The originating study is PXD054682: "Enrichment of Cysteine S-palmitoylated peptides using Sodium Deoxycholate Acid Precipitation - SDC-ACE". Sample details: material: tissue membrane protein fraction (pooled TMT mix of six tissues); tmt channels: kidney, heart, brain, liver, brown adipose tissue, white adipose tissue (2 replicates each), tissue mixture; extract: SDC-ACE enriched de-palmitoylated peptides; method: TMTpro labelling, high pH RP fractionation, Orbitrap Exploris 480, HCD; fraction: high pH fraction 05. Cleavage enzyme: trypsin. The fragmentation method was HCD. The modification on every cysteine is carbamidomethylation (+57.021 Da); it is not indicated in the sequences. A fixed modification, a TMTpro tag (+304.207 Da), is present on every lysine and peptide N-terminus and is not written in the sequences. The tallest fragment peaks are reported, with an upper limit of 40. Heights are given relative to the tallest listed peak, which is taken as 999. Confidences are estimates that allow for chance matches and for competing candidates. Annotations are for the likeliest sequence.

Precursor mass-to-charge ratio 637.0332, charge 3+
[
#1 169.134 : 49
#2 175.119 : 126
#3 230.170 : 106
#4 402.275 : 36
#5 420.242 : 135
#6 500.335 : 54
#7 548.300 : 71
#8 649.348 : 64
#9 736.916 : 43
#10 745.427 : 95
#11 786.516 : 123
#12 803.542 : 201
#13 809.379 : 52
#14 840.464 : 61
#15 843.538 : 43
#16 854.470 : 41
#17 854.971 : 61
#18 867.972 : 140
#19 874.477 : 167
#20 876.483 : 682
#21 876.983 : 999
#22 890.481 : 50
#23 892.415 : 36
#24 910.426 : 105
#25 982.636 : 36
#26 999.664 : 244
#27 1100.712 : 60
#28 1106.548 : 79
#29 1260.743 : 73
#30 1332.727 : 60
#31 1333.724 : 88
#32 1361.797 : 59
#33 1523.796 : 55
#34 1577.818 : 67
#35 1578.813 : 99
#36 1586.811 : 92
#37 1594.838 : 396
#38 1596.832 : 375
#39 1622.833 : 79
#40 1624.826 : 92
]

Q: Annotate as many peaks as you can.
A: y1 = 175.119, y4^2+ = 402.275, b1 = 420.242, y6^2+ = 500.335, b2 = 548.300, b3 = 649.348, y10-17^2+ = 736.916, y10^2+ = 745.427, y4-17 = 786.516, y4 = 803.542, b4 = 809.379, b5-18 = 892.415, b5 = 910.426, y6-17 = 982.636, y6 = 999.664, y7 = 1100.712, b7 = 1106.548, y8 = 1260.743, y9 = 1361.797

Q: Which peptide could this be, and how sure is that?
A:
1. DQTCTPVPVKR - confident, 99%